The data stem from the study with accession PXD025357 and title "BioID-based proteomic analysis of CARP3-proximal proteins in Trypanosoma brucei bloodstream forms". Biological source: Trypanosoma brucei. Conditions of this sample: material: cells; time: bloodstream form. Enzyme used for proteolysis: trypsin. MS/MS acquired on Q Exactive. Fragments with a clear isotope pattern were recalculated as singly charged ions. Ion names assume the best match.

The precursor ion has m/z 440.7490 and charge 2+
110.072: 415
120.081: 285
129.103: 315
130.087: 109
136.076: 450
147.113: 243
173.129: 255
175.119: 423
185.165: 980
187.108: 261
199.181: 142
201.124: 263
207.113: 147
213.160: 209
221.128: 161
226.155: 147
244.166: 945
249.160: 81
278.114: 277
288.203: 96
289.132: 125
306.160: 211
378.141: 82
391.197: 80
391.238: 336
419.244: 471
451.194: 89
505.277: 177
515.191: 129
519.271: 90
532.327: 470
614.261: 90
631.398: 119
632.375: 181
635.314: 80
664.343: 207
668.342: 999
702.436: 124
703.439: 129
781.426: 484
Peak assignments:
ion	m/z
y1	147.113
y2	244.166
y3	391.238
y4	505.277
y5	668.342
y6	781.426
b2	213.160
y1-18	129.103
y1-17	130.087
y2-18	226.155
a2	185.165
YN internal	278.114
LYN internal	391.197
immonium F	120.081
immonium Y	136.076
Putative IDs: {"VLYNFPK": "99%"}
Formula: C44H65N9O10
Theoretical neutral mass: 879.4854 Da
Precursor mass error: -2.3 ppm
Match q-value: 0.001
Neutral mass: 879.483 Da